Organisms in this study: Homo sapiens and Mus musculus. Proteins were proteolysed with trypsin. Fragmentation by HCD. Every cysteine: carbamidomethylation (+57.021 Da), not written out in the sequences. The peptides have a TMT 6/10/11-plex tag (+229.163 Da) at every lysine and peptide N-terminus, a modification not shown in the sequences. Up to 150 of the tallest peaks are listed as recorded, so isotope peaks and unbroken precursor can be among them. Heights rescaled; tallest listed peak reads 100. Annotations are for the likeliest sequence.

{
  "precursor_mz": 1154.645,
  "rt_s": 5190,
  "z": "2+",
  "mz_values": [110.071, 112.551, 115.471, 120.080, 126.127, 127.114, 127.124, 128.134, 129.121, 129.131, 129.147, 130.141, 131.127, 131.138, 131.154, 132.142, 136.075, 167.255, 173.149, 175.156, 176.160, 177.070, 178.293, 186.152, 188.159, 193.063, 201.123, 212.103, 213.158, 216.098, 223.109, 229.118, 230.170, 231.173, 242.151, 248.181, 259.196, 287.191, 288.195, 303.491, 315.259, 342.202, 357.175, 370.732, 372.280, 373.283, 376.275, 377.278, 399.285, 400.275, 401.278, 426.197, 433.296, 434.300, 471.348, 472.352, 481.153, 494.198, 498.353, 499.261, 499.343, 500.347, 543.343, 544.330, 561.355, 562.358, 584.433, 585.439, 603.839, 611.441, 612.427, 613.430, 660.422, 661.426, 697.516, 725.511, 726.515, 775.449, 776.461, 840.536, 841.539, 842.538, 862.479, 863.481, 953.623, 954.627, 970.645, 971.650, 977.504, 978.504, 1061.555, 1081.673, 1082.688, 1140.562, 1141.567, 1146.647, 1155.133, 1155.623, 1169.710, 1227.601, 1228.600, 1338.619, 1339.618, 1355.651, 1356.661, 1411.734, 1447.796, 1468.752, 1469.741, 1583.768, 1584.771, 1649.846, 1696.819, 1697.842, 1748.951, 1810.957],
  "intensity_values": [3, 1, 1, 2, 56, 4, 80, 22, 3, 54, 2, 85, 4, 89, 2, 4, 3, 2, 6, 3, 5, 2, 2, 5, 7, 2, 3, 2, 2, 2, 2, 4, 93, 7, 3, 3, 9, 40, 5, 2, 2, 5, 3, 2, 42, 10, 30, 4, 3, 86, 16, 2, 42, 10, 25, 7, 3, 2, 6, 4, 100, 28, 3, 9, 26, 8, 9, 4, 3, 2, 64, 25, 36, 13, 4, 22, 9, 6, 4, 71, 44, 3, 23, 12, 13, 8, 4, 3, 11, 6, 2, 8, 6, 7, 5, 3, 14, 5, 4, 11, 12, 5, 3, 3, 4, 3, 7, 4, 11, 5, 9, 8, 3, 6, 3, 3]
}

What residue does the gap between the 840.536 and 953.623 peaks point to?
Here the gap is 113.087, a match for leucine or isoleucine (L/I) with its residue mass of 113.084.

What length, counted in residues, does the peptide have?
Number of residues: 17.

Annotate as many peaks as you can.
126.127 = tag reporter; 127.124 = tag reporter; 128.134 = tag reporter; 129.131 = tag reporter; 130.141 = tag reporter; 131.138 = tag reporter; 132.142 = tag reporter 13C; 136.075 = imm Y; 201.123 = internal LD-CO; 213.158 = internal LV; 216.098 = internal QS; 229.118 = internal LD; 230.170 = whole tag; 231.173 = whole tag 13C; 242.151 = internal LQ; 259.196 = a1; 287.191 = b1; 288.195 = b1 13C; 342.202 = internal LLD; 357.175 = internal DLQ; 372.280 = a2; 373.283 = a2 13C; 376.275 = y1; 377.278 = y1 13C; 400.275 = b2; 401.278 = b2 13C; 433.296 = y2; 434.300 = y2 13C; 471.348 = a3; 472.352 = a3 13C; 481.153 = internal YDSD; 499.343 = b3; 500.347 = b3 13C; 543.343 = y3-H2O; 544.330 = y3-NH3; 561.355 = y3; 562.358 = y3 13C; 584.433 = a4; 585.439 = a4 13C; 612.427 = b4; 613.430 = b4 13C; 660.422 = y4; 661.426 = y4 13C; 697.516 = a5; 725.511 = b5; 726.515 = b5 13C; 775.449 = y5; 840.536 = b6; 841.539 = b6 13C; 842.538 = b6 13C2; 862.479 = y6; 863.481 = y6 13C; 953.623 = b7; 954.627 = b7 13C; 977.504 = y7; 978.504 = y7 13C; 1081.673 = b8; 1140.562 = y8; 1141.567 = y8 13C; 1227.601 = y9; 1228.600 = y9 13C; 1355.651 = y10; 1356.661 = y10 13C; 1468.752 = y11; 1583.768 = y12; 1584.771 = y12 13C

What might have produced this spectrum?
GLVLLDLQSYDSDVQGK
Confidence: very strong, 99%
Lower-ranked matches: none

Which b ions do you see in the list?
b1, b2, b3, b4, b5, b6, b7 and b8.

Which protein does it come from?
Spermine synthase (Sms, P97355, Mus musculus), residues 67 to 83.

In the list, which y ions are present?
y1, y2, y3, y4, y5, y6, y7, y8, y9, y10, y11 and y12.

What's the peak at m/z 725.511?
For m/z 725.511, the assignment is b5: the first 5 residues (GLVLL), charge 1+.